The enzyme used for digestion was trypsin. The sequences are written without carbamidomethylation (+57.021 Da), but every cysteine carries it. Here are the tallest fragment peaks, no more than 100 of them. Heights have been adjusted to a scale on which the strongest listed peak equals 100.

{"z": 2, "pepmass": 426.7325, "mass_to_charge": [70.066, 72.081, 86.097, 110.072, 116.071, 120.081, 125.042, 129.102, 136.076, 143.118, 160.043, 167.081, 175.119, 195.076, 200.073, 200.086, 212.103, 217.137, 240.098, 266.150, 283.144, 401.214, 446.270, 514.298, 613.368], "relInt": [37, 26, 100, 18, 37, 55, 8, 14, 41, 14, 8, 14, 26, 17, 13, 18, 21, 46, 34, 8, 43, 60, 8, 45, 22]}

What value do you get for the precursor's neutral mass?
851.450 Da, i.e. (m/z − 1.00728) × 2.

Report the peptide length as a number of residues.
Residues: 7.

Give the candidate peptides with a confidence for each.
(-17.03)-QQVLEPR [highly likely]

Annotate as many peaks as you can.
ion	m/z
y1+	175.119
y3+	401.214
y4+	514.298
y5+	613.368
b2+	240.098
a2+	212.103
imm P	70.066
imm V	72.081
imm L/I	86.097

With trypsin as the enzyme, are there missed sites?
The peptide contains none.